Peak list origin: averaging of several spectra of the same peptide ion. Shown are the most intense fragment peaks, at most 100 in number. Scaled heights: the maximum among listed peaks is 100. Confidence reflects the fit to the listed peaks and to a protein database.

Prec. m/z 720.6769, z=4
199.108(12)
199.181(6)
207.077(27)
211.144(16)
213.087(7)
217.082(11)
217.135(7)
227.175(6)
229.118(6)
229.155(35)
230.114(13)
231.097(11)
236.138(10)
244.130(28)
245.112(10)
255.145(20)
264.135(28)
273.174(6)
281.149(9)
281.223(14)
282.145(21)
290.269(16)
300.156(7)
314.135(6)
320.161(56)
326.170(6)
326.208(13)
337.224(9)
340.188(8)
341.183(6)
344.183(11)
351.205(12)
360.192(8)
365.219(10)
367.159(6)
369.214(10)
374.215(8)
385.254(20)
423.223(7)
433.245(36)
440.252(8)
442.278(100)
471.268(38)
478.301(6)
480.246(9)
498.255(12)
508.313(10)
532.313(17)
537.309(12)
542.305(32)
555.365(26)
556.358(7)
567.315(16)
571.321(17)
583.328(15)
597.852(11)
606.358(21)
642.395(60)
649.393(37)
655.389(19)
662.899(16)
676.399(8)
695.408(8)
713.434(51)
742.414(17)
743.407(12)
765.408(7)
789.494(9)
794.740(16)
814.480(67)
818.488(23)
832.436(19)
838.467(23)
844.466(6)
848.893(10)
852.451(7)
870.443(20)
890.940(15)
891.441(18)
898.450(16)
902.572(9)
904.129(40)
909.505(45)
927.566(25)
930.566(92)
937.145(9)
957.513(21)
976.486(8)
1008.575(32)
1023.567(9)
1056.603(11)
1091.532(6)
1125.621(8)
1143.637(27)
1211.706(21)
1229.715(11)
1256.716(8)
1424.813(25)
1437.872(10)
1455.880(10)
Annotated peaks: y3+ = 385.254 | y4+ = 442.278 | y5+ = 555.365 | y6+ = 642.395 | y7+ = 713.434 | y8+ = 814.480 | y9+ = 927.566 | y10+ = 1056.603 | y11+ = 1143.637 | y12+ = 1256.716 | y14+ = 1424.813 | b2+ = 211.144 | b3+ = 340.188 | b6+ = 649.393 | b9+ = 930.566 | b12+ = 1229.715 | b14+ = 1455.880 | y2-NH3+ = 255.145 | y11-H2O+ = 1125.621 | b12-H2O+ = 1211.706 | b14-H2O+ = 1437.872 | a9+ = 902.572 | internal PTT-H2O = 282.145 | internal PTT = 300.156 | internal EPV = 326.170 | internal ELT = 344.183 | internal PAIS = 369.214 | internal PEPV = 423.223 | internal PVLPA = 478.301 | internal PAISE = 498.255
Leading candidate: LPEPVLPALPTTILPAISELTASLGIPR
How sure: 0.99
Other contenders: none
Calculated monoisotopic mass: 2878.6783 Da | Explained intensity: 41% | Bond coverage: 16 of 27 | Order taken from the database: L1-P2, P4-L6, P7-L9, P10-T12, P15-A16, I26-R28

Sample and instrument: The sample comes from Escherichia coli. The spectra were recorded with HCD fragmentation.